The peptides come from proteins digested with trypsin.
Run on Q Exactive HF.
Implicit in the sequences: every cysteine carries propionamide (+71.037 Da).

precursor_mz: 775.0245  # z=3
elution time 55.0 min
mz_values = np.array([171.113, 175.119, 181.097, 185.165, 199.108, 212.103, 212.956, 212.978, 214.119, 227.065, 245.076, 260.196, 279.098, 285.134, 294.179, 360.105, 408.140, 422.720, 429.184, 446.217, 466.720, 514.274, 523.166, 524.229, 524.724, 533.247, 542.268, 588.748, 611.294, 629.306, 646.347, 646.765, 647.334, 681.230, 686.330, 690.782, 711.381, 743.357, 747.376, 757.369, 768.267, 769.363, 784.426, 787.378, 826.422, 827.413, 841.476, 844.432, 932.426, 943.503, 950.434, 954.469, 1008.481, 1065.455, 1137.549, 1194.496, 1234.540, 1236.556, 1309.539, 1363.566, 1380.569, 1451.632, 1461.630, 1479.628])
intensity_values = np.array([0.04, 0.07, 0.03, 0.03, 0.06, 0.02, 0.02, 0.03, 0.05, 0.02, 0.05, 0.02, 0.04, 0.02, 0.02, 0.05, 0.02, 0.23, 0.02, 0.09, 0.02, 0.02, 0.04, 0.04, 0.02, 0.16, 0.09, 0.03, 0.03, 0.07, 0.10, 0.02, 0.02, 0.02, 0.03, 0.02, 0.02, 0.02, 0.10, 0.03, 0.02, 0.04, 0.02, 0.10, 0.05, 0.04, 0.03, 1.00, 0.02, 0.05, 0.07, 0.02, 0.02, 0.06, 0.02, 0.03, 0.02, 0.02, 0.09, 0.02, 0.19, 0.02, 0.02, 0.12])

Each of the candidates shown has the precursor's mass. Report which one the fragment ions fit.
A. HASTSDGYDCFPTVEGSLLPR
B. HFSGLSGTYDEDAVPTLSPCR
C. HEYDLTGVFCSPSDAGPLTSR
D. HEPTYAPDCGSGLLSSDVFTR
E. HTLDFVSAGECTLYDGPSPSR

HFSGLSGTYDEDAVPTLSPCR, candidate B.

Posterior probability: 99%
Identified fragments:
y7	844.43
y7^2	422.72
b13	1380.57
y4	533.25
b14	1479.63
b8	787.38
y6	747.38
y3	446.22
b5	542.27
b12	1309.54
b9	950.43
y1	175.12
b6	629.31
b10	1065.46
internal PT	199.11
internal DED	360.11
internal DE	245.08
y8	943.50
y7-18	826.42
y7-17	827.41
internal GL	171.11
precursor-17^3	769.36
internal YDED	523.17
internal YD	279.10
b10-18^2	524.23
b7	686.33
b6-18	611.29
internal PT-18	181.10
b11	1194.50
b11-18^2	588.75
b4	429.18
b9-18	932.43
b13^2	690.78
a14	1451.63
a5	514.27
b9-18^2	466.72
b2	285.13
internal YDE	408.14
internal DE-18	227.07
b14-18	1461.63